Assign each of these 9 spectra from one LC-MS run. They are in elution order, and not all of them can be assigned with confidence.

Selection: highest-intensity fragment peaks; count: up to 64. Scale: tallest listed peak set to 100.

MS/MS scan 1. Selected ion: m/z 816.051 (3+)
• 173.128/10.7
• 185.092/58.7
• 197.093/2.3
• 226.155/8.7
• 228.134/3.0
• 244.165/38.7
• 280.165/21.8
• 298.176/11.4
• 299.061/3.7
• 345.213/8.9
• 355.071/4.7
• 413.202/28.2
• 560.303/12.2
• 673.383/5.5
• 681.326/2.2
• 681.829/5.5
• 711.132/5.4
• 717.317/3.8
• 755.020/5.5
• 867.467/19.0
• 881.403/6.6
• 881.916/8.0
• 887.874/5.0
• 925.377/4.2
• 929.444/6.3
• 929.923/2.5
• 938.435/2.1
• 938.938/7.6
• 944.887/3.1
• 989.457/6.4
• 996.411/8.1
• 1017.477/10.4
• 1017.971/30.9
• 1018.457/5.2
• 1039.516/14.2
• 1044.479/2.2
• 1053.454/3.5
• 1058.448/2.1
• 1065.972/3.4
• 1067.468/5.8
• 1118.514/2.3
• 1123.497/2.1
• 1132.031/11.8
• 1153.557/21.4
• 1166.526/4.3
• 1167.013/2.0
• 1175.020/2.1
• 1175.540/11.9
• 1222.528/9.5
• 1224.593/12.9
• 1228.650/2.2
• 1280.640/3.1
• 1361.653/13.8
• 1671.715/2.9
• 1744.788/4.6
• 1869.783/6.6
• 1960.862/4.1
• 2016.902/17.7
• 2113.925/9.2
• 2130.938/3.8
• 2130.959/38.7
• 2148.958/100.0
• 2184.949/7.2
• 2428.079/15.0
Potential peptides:
#1 PSIN(+0.98)GTNGTNGAHANGDGHINTTPK: moderate, 65%
#2 PSINGTNGTN(+0.98)GAHANGDGHINTTPK: very low, 15%
#3 PSINGTN(+0.98)GTNGAHANGDGHINTTPK: very low, 10%
The peaks do not settle the modification site.
Ions assigned (first sequence): b2 (185.092) | y2-H2O (226.155) | int(IN) (228.134) | y2 (244.165) | b3-H2O (280.165) | b3 (298.176) | y3 (345.213) | b4 (413.202) | y5 (560.303) | y6 (673.383) | y13²⁺ (681.326) | y8 (867.467) | y19-NH3²⁺ (929.923) | y19²⁺ (938.435) | y21²⁺ (1017.477) | y10 (1039.516) | y22-H2O²⁺ (1065.972) | b12-H2O (1067.468) | y11 (1153.557) | y24-NH3²⁺ (1166.526) | y12 (1224.593) | y13 (1361.653) | y18-NH3 (1744.788) | y21-NH3 (2016.902) | y22-H2O (2130.959) | y22 (2148.958) | b23-H2O (2184.949)

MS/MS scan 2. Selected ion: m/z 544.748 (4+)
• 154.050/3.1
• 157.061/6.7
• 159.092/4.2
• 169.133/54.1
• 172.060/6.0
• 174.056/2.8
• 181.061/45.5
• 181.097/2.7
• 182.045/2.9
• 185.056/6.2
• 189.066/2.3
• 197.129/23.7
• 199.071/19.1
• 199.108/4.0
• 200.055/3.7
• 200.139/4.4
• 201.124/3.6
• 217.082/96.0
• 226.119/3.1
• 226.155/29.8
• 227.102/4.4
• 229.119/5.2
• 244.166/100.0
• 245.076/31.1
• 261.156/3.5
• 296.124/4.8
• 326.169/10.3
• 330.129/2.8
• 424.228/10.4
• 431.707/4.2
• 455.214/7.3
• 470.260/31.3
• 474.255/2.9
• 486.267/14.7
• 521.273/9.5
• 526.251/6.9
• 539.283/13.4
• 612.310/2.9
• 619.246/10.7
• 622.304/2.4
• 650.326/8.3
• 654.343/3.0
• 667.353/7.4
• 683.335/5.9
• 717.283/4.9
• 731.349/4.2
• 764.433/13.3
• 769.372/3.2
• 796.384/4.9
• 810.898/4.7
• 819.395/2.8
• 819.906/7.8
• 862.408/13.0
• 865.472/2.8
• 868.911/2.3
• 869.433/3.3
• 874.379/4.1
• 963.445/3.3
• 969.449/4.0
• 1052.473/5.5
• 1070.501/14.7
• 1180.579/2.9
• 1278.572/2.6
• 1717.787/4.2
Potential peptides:
#1 DEPVEEAKDAETPKS(+79.97)PEPK: high, 90%
Ions assigned: int(PV-CO) (169.133) | int(TP-H2O) (181.097) | int(PV) (197.129) | int(TP) (199.108) | int(AK) (200.139) | int(VE-CO) (201.124) | a2 (217.082) | y2-H2O (226.155) | int(EP) (227.102) | int(VE) (229.119) | y2 (244.166) | b2 (245.076) | int(EPV) (326.169) | int(EEA) (330.129) | y7²⁺ (431.707) | int(EPVE) (455.214) | y4 (470.260) | int(PVEEA) (526.251) | y5-H3PO4 (539.283) | y5-H2O (619.246) | int(PVEEAK) (654.343) | y7-H3PO4 (764.433) | y7 (862.408) | y8-H3PO4 (865.472) | y11-H3PO4 (1180.579) | y11 (1278.572)

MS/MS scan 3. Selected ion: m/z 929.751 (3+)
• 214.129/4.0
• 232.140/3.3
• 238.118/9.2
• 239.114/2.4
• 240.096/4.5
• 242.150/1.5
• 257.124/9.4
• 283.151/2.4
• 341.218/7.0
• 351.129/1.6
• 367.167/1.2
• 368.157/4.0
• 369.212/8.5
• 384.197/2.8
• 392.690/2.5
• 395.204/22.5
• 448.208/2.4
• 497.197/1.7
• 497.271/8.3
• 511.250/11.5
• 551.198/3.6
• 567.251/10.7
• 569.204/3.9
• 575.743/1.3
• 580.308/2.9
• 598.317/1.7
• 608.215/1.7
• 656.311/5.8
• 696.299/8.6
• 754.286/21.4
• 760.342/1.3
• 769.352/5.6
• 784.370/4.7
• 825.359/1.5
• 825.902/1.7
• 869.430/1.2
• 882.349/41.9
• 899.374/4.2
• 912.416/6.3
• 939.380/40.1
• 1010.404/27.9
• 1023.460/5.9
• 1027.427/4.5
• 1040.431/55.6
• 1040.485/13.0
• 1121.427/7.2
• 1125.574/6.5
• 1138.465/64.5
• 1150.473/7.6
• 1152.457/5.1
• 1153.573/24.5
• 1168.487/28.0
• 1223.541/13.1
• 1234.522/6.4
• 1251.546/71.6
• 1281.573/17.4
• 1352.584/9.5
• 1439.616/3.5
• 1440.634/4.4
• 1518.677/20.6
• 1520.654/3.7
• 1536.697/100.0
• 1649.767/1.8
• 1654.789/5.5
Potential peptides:
#1 RGS(+79.97)TSGQQQQIPSALQTGGEEGDYGR: moderate, 75%
#2 RGSTS(+79.97)GQQQQIPSALQTGGEEGDYGR: very low, 10%
#3 RGST(+79.97)SGQQQQIPSALQTGGEEGDYGR: very low, 10%
The peaks do not settle the modification site.
Ions assigned (first sequence): b2 (214.129) | y2 (232.140) | int(QI) (242.150) | int(QQ) (257.124) | b3-H3PO4 (283.151) | int(IPSA) (369.212) | b4-H3PO4 (384.197) | b8-H3PO4²⁺ (392.690) | y3 (395.204) | b9-NH3²⁺ (497.197) | int(PSALQ) (497.271) | b5-H2O (551.198) | y5 (567.251) | b5 (569.204) | y11-H2O²⁺ (575.743) | int(PSALQT) (598.317) | b6-H2O (608.215) | b7-H3PO4 (656.311) | y6 (696.299) | b7 (754.286) | y15-NH3²⁺ (760.342) | b8-H3PO4 (784.370) | b8 (882.349) | b9-H3PO4 (912.416) | y9 (939.380) | b9 (1010.404) | y10 (1040.431) | b10-H3PO4 (1040.485) | b10-NH3 (1121.427) | b10 (1138.465) | y11-H2O (1150.473) | b11-H3PO4 (1153.573) | y11 (1168.487) | b11-NH3 (1234.522) | b11 (1251.546) | y12 (1281.573) | y14 (1439.616) | y15-H2O (1518.677) | y15 (1536.697) | y16 (1649.767)

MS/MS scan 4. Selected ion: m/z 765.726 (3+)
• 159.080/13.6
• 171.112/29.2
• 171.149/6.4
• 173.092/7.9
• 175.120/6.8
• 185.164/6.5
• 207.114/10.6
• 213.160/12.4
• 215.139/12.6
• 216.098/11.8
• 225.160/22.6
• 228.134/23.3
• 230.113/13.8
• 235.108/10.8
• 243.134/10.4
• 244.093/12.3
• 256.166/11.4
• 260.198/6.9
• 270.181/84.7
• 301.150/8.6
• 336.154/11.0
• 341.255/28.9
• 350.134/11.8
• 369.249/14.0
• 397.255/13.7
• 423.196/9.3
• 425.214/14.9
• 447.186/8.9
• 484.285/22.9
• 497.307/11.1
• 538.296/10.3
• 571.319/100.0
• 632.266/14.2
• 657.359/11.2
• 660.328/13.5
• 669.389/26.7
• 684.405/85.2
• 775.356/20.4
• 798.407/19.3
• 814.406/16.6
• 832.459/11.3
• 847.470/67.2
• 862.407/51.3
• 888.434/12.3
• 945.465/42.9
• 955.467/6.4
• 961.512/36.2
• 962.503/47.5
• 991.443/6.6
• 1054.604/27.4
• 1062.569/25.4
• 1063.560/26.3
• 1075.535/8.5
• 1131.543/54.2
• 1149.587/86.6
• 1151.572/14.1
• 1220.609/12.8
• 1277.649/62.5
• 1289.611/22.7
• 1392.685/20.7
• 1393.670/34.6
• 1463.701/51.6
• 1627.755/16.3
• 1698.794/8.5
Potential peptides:
#1 IGVVQTAYAN(+0.98)GASTNYISSHLK: very high, 99%
Ions assigned: b2 (171.112) | int(TA) (173.092) | int(AY-CO) (207.114) | int(TN) (216.098) | int(VQ) (228.134) | int(QT) (230.113) | int(AY) (235.108) | int(AN(+0.98)G) (244.093) | int(GVV) (256.166) | y2 (260.198) | b3 (270.181) | int(QTA) (301.150) | int(TAY) (336.154) | a4 (341.255) | int(YAN(+0.98)) (350.134) | b4 (369.249) | y3 (397.255) | int(ISSH) (425.214) | y4 (484.285) | b5 (497.307) | y5 (571.319) | b7 (669.389) | y6 (684.405) | b8 (832.459) | y7 (847.470) | y18-NH3²⁺ (955.467) | y8 (961.512) | y9 (1062.569) | b11 (1075.535) | y10 (1149.587) | y11 (1220.609) | y12 (1277.649) | y13 (1392.685) | y14 (1463.701)

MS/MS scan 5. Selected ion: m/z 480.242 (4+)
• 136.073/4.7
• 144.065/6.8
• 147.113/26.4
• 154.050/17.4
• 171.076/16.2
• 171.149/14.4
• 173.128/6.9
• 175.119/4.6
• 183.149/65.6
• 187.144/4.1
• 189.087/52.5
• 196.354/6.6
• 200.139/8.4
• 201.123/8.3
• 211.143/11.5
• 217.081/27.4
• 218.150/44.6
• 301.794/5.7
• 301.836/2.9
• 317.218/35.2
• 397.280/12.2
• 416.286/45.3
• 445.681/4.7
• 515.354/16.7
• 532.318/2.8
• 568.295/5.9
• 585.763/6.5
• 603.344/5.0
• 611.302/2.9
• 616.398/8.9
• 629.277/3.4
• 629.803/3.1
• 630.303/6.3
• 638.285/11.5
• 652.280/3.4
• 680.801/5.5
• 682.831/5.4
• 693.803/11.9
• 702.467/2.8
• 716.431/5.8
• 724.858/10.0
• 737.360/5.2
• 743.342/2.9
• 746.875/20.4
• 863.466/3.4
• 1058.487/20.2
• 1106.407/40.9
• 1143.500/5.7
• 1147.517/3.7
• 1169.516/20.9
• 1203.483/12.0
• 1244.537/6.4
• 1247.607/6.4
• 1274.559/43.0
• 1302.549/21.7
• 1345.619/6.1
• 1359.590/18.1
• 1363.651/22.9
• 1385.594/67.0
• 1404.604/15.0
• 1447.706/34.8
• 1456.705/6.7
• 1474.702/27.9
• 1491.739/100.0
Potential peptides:
#1 SEPIPETQEGPVTVVVAK with a calcium ion in place of two protons (+37.947 Da) (unlocalised): high, 90%
Ions assigned: y1 (147.113) | int(PI-CO) (183.149) | a2 (189.087) | y2-H2O (200.139) | y2-NH3 (201.123) | int(PI) (211.143) | b2 (217.081) | y2 (218.150) | y3 (317.218) | y4 (416.286) | y5 (515.354) | y6 (616.398) | y14-H2O²⁺ (737.360) | b11 (1203.483) | a12 (1274.559) | b12 (1302.549) | b13-H2O (1385.594) | y14-NH3 (1474.702) | y14 (1491.739)

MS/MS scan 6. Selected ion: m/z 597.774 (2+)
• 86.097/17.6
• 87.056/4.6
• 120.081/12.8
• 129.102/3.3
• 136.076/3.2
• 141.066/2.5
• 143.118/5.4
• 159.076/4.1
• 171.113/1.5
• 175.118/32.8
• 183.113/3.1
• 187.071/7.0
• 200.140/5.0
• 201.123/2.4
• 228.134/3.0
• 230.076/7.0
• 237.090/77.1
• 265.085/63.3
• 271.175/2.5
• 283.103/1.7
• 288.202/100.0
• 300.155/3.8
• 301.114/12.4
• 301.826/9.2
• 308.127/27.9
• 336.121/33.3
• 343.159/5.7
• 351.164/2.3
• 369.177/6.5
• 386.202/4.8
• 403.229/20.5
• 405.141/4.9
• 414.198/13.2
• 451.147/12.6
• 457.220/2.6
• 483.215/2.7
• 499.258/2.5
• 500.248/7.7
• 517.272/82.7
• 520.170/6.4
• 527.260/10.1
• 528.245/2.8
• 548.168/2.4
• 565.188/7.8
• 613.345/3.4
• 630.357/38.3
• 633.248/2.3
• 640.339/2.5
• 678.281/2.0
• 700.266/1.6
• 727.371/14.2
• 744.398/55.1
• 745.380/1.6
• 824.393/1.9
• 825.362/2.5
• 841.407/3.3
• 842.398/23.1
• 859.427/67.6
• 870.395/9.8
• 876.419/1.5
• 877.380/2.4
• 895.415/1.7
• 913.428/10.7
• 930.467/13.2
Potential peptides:
#1 C(+47.98)LADNINDLR: high, 85%
#2 something unlisted: very low, 15%
Ions assigned: L/I immonium (86.097) | N immonium (87.056) | int(AD-CO) (159.076) | y1 (175.118) | int(AD) (187.071) | int(NI-CO) (200.140) | int(NI) (228.134) | int(DN) (230.076) | a2 (237.090) | b2 (265.085) | y2-NH3 (271.175) | y2 (288.202) | int(LAD) (300.155) | int(ADN) (301.114) | a3 (308.127) | b3 (336.121) | int(DNI) (343.159) | y3-NH3 (386.202) | y3 (403.229) | int(LADN) (414.198) | b4 (451.147) | y8-NH3²⁺ (457.220) | y4-H2O (499.258) | y4-NH3 (500.248) | y4 (517.272) | b5-NH3 (548.168) | b5 (565.188) | y5 (630.357) | b6 (678.281) | y6-NH3 (727.371) | y6 (744.398) | y7-H2O (841.407) | y7-NH3 (842.398) | y7 (859.427) | y8-NH3 (913.428) | y8 (930.467)

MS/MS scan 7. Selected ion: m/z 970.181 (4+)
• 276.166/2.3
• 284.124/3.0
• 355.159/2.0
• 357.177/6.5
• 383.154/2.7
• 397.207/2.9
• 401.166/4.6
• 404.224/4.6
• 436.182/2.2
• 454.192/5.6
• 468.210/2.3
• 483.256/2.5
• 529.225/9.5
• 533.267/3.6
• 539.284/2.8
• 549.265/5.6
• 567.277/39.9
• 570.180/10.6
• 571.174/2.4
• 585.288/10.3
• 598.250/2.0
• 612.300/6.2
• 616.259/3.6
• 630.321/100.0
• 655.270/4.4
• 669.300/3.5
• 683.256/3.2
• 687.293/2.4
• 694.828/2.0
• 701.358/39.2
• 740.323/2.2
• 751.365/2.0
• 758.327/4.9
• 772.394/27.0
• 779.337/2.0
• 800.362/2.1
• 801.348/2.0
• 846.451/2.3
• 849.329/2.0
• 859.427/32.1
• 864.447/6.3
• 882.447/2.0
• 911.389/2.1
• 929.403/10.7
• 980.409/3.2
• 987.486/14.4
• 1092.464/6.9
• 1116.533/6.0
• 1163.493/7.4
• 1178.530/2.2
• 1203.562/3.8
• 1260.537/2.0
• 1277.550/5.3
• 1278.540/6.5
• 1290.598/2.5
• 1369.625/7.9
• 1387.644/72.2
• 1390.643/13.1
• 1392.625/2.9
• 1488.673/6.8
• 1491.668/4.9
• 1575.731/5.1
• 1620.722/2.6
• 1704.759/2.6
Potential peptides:
#1 S(+79.97)TSVDLPSLGQEGMEYANLTESTPSSEQSAAPEQTR: low, 50%
#2 STS(+79.97)VDLPSLGQEGMEYANLTESTPSSEQSAAPEQTR: very low, 30%
#3 ST(+79.97)SVDLPSLGQEGMEYANLTESTPSSEQSAAPEQTR: very low, 15%
The peaks do not settle the modification site.
Ions assigned (first sequence): y2 (276.166) | int(PEQ) (355.159) | b4-H3PO4 (357.177) | int(PSSE) (401.166) | y3 (404.224) | int(PSLGQ) (483.256) | int(PSSEQ) (529.225) | y4 (533.267) | b5 (570.180) | b6-H3PO4 (585.288) | int(PSLGQE) (612.300) | int(PSSEQS) (616.259) | y5 (630.321) | y6 (701.358) | y7 (772.394) | y8 (859.427) | y9 (987.486) | y10 (1116.533) | y11 (1203.562) | y12 (1290.598) | y13-H2O (1369.625) | y13 (1387.644) | y15 (1575.731) | y16 (1704.759)

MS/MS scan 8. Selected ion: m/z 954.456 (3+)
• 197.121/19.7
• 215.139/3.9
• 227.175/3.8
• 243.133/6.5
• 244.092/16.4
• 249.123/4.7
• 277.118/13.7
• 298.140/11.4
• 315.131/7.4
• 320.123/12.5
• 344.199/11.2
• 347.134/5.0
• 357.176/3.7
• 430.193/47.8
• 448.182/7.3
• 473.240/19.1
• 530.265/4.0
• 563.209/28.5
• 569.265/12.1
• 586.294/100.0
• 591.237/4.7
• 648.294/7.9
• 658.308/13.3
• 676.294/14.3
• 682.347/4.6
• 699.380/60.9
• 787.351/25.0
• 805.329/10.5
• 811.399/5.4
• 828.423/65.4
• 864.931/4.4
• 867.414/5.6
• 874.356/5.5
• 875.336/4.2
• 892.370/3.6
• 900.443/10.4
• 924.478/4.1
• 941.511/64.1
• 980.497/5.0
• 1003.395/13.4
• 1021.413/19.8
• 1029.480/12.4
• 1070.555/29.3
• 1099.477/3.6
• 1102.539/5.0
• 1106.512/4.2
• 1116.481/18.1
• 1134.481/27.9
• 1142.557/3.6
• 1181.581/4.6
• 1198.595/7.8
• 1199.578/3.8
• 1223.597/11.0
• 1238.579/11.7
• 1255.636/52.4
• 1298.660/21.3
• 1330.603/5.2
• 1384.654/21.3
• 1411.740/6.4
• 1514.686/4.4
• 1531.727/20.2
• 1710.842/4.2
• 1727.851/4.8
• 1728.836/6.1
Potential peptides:
#1 TW(+31.99)QDIESELPVFEGQELEIRPAEN: high, 90%
Ions assigned: int(IE-CO) (215.139) | int(IE) (243.133) | y2-H2O (244.092) | int(FE-CO) (249.123) | int(FE) (277.118) | int(PAE) (298.140) | y3-H2O (315.131) | b2 (320.123) | int(PVF) (344.199) | int(W(+31.99)Q) (347.134) | int(QDI) (357.176) | y4 (430.193) | b3 (448.182) | int(PVFE) (473.240) | b4 (563.209) | y5-NH3 (569.265) | y5 (586.294) | a5 (648.294) | b5 (676.294) | y6-NH3 (682.347) | y6 (699.380) | b6 (805.329) | y7-NH3 (811.399) | y7 (828.423) | b7-H2O (874.356) | b7-NH3 (875.336) | b7 (892.370) | y8-NH3 (924.478) | y8 (941.511) | b8-H2O (1003.395) | b8 (1021.413) | y9 (1070.555) | b9-H2O (1116.481) | b9 (1134.481) | y10-NH3 (1181.581) | y10 (1198.595) | y11-NH3 (1238.579) | y11 (1255.636) | b11 (1330.603) | y12 (1384.654) | y13-NH3 (1514.686) | y13 (1531.727) | y15-NH3 (1710.842) | y15 (1727.851)

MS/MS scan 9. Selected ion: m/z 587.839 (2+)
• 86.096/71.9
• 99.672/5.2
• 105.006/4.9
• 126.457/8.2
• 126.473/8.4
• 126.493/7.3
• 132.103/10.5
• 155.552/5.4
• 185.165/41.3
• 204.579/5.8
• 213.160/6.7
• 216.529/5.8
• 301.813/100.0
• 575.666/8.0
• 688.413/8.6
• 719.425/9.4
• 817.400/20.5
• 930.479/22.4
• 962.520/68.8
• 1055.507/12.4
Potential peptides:
#1 VIENPLELLL plus a sodium ion in place of a proton (+21.982 Da), site not determined: low, 40%
#2 something unlisted: low, 60%
Ions assigned: L/I immonium (86.096) | y1 (132.103) | a2 (185.165) | b2 (213.160) | b7 (817.400) | b8 (930.479) | y8 (962.520)

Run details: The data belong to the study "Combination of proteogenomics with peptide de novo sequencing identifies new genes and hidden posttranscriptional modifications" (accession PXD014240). Biological source: Sordaria macrospora. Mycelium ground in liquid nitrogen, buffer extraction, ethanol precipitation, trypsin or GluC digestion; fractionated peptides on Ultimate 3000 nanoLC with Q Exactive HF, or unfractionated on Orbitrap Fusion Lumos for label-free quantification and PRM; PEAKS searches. The proteins underwent trypsin digestion.